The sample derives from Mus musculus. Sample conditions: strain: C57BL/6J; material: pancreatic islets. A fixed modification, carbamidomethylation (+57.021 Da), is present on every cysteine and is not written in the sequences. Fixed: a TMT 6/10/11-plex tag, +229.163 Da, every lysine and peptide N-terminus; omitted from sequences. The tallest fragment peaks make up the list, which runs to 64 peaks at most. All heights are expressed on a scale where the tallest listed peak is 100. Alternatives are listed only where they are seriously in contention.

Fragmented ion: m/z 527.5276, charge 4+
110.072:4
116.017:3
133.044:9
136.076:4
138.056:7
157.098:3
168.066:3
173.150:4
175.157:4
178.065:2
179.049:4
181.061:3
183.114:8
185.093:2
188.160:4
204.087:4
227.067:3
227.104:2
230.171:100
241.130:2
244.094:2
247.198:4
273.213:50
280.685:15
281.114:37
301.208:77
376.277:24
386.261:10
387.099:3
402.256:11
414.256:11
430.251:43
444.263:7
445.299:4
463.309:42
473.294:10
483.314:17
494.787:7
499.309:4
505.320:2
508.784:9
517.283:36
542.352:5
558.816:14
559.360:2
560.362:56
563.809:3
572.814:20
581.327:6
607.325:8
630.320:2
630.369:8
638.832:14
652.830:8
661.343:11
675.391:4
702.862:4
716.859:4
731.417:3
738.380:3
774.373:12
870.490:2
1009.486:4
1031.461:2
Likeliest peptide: ATN[+0.9840]LTREQCQDPSK
Match confidence: confident
Close rivals: none close
PTMs: deamidation on N3
Calculated mass: 2106.0781 Da
Mass error: +1.5 ppm
Intensity explained: 65%
Cleavages seen: 13 of 13
Organism: Mus musculus
Assignments:
110.072:4 n/a
116.017:3 n/a
133.044:9 immonium C(cam)
136.076:4 n/a
138.056:7 n/a
157.098:3 int(PS-CO)
168.066:3 n/a
173.150:4 n/a
175.157:4 n/a
178.065:2 n/a
179.049:4 n/a
181.061:3 n/a
183.114:8 n/a
185.093:2 int(PS)
188.160:4 n/a
204.087:4 n/a
227.067:3 n/a
227.104:2 n/a
230.171:100 intact tag
241.130:2 n/a
244.094:2 int(QD)
247.198:4 n/a
273.213:50 a1
280.685:15 y3++
281.114:37 n/a
301.208:77 b1
376.277:24 y1
386.261:10 n/a
387.099:3 n/a
402.256:11 b2
414.256:11 n/a
430.251:43 n/a
444.263:7 b6++
445.299:4 y2-H2O
463.309:42 y2
473.294:10 n/a
483.314:17 n/a
494.787:7 n/a
499.309:4 n/a
505.320:2 n/a
508.784:9 b7++
517.283:36 b3
542.352:5 y3-H2O
558.816:14 n/a
559.360:2 n/a
560.362:56 y3
563.809:3 b8-H2O++
572.814:20 b8++
581.327:6 n/a
607.325:8 n/a
630.320:2 n/a
630.369:8 b4
638.832:14 n/a
652.830:8 b9++
661.343:11 n/a
675.391:4 y4
702.862:4 n/a
716.859:4 b10++
731.417:3 b5
738.380:3 n/a
774.373:12 b11++
870.490:2 b6-NH3
1009.486:4 n/a
1031.461:2 n/a